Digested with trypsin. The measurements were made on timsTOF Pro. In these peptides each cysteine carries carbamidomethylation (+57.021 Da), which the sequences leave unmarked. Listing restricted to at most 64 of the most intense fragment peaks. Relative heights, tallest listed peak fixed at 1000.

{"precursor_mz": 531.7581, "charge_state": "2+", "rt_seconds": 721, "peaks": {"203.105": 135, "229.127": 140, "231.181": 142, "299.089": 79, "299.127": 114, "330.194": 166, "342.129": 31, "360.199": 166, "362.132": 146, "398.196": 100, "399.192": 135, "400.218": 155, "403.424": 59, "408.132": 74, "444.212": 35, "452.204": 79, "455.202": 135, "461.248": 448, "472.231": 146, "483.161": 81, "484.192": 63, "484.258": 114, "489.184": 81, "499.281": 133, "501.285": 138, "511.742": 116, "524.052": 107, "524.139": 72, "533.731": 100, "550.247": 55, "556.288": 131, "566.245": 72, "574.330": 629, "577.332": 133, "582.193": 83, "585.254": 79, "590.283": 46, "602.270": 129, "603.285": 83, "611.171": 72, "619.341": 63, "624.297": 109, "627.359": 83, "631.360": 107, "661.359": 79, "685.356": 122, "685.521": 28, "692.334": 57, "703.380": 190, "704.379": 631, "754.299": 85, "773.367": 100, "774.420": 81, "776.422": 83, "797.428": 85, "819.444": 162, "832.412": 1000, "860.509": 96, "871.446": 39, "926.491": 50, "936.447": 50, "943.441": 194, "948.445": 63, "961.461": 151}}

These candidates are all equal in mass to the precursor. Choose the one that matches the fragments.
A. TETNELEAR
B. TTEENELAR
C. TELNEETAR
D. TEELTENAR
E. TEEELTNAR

TEEELTNAR (E).

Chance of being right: 0.99
Peak identities: a2 = 203.105 | y2-17 = 229.127 | b3-18 = 342.129 | y3 = 360.199 | int(LTNA) = 400.218 | y4 = 461.248 | y8-18^2 = 472.231 | b4 = 489.184 | y5 = 574.330 | b5 = 602.270 | y6-18 = 685.356 | y6 = 703.380 | y7 = 832.412 | y8-18 = 943.441 | y8 = 961.461